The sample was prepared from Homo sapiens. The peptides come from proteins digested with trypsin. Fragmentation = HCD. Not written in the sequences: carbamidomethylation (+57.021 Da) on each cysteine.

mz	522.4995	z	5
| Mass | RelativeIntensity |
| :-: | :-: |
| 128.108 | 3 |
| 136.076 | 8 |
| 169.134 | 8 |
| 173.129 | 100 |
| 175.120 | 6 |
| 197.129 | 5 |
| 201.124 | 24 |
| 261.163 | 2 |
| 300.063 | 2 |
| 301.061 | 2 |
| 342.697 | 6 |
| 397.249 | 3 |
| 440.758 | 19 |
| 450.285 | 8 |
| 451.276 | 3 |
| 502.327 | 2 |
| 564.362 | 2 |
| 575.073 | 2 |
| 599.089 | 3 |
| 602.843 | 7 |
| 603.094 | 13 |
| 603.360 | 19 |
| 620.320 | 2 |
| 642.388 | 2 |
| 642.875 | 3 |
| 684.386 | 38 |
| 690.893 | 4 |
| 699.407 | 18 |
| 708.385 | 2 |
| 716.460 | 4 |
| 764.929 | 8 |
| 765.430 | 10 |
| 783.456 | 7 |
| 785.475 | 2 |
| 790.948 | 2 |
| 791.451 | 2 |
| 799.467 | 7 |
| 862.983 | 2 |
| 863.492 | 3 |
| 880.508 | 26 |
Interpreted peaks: y1 +R 175.120, y3 +FK 450.285, y4++ +A 261.163, y5 +Y 684.386, y5++ 342.697, y6 +V 783.456, y7 +P 880.508, y7++ 440.758, y10++ +NNM 620.320, b2 +SL 201.124, b14++ 799.467, b14-NH3++ 790.948, a2 173.129, internal PV-CO 169.134, internal PV 197.129, Imm-Y 136.076, b14-NH3++ isotope 791.451
ID: SLISLHLKHLNINNMPVYAFKR (good, 90%)
Modifications: none
Precursor mass error: +5.3 ppm
Intensity explained: 69%
Backbone bonds with an ion: 9 of 21
Species: Homo sapiens
Neutral mass: 2607.461 Da